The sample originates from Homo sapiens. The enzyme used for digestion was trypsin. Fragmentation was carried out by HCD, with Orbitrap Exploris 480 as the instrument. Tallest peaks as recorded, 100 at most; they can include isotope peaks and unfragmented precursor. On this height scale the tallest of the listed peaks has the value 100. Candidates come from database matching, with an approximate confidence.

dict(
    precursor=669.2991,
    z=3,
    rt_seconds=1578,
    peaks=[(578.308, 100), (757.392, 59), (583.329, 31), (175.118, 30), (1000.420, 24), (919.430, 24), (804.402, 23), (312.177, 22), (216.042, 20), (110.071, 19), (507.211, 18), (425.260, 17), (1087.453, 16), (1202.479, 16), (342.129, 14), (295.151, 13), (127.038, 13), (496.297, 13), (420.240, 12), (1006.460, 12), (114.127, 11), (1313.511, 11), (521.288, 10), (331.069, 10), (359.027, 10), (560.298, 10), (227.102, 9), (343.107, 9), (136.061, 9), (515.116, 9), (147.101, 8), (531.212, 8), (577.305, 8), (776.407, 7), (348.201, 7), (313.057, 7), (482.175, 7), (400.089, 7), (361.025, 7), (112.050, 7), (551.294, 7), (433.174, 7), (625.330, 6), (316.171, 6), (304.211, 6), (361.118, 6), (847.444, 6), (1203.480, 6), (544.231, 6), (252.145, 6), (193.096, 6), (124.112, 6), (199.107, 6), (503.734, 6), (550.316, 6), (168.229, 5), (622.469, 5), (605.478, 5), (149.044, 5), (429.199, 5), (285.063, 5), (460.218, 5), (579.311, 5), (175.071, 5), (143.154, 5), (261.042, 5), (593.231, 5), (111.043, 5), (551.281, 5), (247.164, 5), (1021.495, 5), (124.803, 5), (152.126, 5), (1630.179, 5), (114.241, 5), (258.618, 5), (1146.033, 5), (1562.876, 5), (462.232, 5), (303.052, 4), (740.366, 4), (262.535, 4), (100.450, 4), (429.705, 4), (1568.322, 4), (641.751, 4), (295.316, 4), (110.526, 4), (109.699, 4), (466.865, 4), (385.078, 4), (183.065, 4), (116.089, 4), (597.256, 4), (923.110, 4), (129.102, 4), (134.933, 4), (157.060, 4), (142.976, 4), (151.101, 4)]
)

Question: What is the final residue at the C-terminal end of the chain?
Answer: Arginine (R)

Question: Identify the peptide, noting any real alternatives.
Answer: [TMTpro]-DTGPEDSY[Phospho]SSSAIHR - 0.99

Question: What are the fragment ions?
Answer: H immonium (110.071); int(SS-H2O) (157.060); int(SS) (175.071); y1 (175.118); int(PE-CO) (199.107); Y(ph) immonium (216.042); int(PE) (227.102); y2-NH3 (295.151); y2 (312.177); int(SY[Phospho]-H2O) (313.057); int(SY[Phospho]) (331.069); int(PED) (342.129); b1 (420.240); y3 (425.260); y4 (496.297); b2 (521.288); y9 2+ (544.231); a3 (550.316); b3-H2O (560.298); b3 (578.308); b3 13C (579.311); y5 (583.329); y10-NH3 2+ (593.231); y7-NH3 (740.366); y7 (757.392); a5 (776.407); b5 (804.402); b6 (919.430); y8 (1000.420); b7 (1006.460); y9 (1087.453); y10 (1202.479); y10 13C (1203.480); y11-H2O (1313.511)

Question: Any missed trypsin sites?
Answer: No missed sites.

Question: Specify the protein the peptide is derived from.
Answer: FERM domain-containing protein 6 (FRMD6, Q96NE9), residues 405 to 419.